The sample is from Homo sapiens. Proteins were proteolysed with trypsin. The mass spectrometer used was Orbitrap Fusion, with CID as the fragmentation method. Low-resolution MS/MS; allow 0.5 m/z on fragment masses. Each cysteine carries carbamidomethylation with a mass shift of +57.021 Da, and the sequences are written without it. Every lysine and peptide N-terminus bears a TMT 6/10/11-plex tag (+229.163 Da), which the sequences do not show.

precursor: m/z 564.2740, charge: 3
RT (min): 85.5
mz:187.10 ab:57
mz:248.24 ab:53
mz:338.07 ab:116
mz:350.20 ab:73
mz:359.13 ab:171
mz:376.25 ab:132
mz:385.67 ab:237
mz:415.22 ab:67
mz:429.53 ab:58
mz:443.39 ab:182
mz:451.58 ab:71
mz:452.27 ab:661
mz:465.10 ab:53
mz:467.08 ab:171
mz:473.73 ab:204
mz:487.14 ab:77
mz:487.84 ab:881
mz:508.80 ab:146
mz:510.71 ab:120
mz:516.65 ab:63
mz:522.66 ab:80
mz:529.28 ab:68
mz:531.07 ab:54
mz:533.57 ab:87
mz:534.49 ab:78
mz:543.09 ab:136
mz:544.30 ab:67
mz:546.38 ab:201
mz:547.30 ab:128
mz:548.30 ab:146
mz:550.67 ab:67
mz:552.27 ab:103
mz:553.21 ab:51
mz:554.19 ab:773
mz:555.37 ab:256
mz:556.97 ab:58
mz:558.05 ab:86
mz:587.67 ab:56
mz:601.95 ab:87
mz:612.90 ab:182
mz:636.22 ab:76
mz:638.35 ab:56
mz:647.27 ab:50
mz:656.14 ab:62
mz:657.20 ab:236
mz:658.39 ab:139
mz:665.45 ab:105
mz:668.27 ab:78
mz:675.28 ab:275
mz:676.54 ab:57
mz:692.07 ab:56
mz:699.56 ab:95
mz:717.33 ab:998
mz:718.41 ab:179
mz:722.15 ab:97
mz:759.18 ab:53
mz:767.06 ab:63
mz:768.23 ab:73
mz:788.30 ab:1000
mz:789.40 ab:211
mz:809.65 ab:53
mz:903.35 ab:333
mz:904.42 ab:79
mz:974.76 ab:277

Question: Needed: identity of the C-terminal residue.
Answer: The residue is arginine (R).

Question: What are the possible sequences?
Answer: DGWSLWYSEYR
Chance of being right: 0.99

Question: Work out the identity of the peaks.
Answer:
mz,ion
788.30,b5
717.33,y5
487.84,b6++
554.19,y4
452.27,y6++
903.35,y6
675.28,b4
555.37,y4 M+1
385.67,b5-H2O++
657.20,b4-H2O
789.40,b5 M+1
443.39,y6-H2O++
612.90,b8++
718.41,y5 M+1
359.13,y5++
467.08,y3
508.80,y7++
338.07,y2
552.27,y8++
904.42,y6 M+1
668.27,b9-H2O++
636.22,y9-H2O++
647.27,a4